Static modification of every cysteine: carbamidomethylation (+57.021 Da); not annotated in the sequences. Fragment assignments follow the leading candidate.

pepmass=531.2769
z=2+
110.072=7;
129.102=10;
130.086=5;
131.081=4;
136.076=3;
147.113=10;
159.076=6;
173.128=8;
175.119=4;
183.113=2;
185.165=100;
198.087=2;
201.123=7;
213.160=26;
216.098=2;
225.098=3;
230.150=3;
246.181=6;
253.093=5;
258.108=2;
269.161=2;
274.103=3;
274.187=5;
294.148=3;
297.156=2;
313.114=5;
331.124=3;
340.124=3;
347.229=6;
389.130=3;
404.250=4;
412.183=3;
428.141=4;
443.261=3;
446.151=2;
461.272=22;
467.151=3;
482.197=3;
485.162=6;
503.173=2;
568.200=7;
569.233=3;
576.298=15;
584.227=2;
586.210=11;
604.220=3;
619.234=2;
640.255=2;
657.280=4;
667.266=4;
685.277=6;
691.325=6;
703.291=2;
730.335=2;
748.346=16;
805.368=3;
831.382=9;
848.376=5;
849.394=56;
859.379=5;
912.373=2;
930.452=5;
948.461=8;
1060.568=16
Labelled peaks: y1 +K 147.11; y2 +V 246.18; y3 +T 347.23; y4 +G 404.25; y5 +G 461.27; y6 +D 576.30; y7 +D 691.33; y8 +G 748.35; y9 +T 849.39; y10 +V 948.46; b2 +IV 213.16; y1-H2O 129.10; y1-NH3 130.09; y5-H2O 443.26; y8-H2O 730.34; y9-H2O 831.38; y10-H2O 930.45; a2 185.17; internal TG-CO 131.08; internal TG 159.08; internal VT-CO 173.13; internal VT-H2O 183.11; internal GGT-H2O 198.09; internal VT 201.12; internal GGT 216.10; internal TGD 274.10; internal DGGT 331.12; internal TGDD 389.13
Top hit: IVTGDDGGTVK [99%]
Mods: none
Molecular formula: C44H76N12O18
Source protein: WD repeat-containing protein 55 homolog (LOC118273455, A0A2H1WRE1)
Taxon: Spodoptera frugiperda
Observed mass: 1060.539 Da
Residues whose order the peaks leave open: none

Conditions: The study's record names Spodoptera frugiperda and Trichoplusia ni. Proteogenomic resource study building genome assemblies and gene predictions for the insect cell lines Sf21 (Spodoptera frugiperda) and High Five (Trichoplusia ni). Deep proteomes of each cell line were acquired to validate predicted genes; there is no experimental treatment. Proteins were cut into peptides with trypsin. These are deconvoluted peaks, so an ion of higher charge, the precursor included, can appear at its 1+ m/z.